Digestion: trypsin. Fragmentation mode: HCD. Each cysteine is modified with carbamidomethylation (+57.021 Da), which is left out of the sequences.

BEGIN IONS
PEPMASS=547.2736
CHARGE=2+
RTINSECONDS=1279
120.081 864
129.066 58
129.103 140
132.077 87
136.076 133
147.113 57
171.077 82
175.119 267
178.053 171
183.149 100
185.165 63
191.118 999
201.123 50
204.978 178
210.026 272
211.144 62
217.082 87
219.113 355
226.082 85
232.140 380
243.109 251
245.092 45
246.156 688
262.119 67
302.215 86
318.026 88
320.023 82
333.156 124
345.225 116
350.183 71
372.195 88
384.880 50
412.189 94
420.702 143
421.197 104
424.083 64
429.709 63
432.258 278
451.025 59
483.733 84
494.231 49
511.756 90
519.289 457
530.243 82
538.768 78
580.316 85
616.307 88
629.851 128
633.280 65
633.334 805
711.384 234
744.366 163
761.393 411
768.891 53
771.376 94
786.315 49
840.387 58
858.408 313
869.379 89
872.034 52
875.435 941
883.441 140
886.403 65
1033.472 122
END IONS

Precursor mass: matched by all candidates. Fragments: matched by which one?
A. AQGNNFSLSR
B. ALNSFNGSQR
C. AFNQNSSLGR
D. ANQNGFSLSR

Option: C; peptide: AFNQNSSLGR. b and y ions matched in the spectrum: 2 for A, 2 for B, 11 for C and 2 for D.

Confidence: 99%
Peak identities:
mz,ion
175.119,y_1 +R
232.140,y_2 +G
345.225,y_3 +L
432.258,y_4 +S
519.289,y_5 +S
633.334,y_6 +N
761.393,y_7 +Q
875.435,y_8 +N
511.756,y_9 2+ +F
219.113,b_2 +AF
333.156,b_3 +N
616.307,y_6-NH3
744.366,y_7-NH3
372.195,y_7-H2O 2+
858.408,y_8-NH3
429.709,y_8-NH3 2+
191.118,a_2
201.123,SL internal
243.109,NQ internal
262.119,FN internal
120.081,immonium F